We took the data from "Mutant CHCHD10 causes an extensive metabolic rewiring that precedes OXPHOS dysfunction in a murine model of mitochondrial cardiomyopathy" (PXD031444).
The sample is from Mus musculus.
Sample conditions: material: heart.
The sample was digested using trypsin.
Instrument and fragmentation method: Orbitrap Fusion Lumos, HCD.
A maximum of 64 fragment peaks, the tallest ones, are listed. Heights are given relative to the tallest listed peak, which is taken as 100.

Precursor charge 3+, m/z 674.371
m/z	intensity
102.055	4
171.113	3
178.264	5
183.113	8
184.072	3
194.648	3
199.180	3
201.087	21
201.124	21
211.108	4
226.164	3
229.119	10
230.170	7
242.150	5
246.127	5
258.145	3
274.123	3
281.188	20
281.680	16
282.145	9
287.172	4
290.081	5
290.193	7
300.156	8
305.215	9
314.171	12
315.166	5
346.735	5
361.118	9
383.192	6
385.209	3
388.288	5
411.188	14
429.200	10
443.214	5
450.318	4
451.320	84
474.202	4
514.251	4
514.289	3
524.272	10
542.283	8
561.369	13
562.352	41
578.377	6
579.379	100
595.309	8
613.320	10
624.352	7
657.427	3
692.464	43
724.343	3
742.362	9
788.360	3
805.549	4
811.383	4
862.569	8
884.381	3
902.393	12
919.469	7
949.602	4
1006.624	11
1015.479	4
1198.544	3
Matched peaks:
- 451.320: y1
- 226.164: y1^2
- 579.379: y2
- 290.193: y2^2
- 692.464: y3
- 346.735: y3^2
- 805.549: y4
- 862.569: y5
- 949.602: y6
- 1006.624: y7
- 229.119: b2
- 300.156: b3
- 429.200: b4
- 542.283: b5
- 613.320: b6
- 742.362: b7
- 902.393: b8
- 1015.479: b9
- 561.369: y2-18
- 562.352: y2-17
- 281.680: y2-17^2
- 211.108: b2-18
- 282.145: b3-18
- 411.188: b4-18
- 524.272: b5-18
- 595.309: b6-18
- 884.381: b8-18
- 1198.544: b12-18
- 102.055: a1
- 201.124: a2
- 514.289: a5
- 171.113: int(VA)
- 201.087: int(AE)
- 242.150: int(IQ)
- 246.127: int(C(cam)I-28)
- 258.145: int(IGS)
- 274.123: int(C(cam)I)
- 290.081: int(EC(cam))
- 314.171: int(AEL)
- 315.166: int(IGSG)
- 361.118: int(AEC(cam))
- 385.209: int(AELA)
- 443.214: int(ELAE)
- 474.202: int(LAEC(cam))
- 305.215: cleaved tag
Best match: EVAELAEC(cam)IGSGLIQK(tmtpro) - 99%
Modified residues: carbamidomethylation on C8 and a TMTpro tag on K16
Molecular formula: C81[13C]7H150N20[15N]2O29S
Calculated mass: 2020.0835 Da
Protein match: Long-chain-fatty-acid--CoA ligase 1 (Acsl1, P41216)
Position in protein: 126-141
Species: Mus musculus
Precursor neutral mass: 2020.091 Da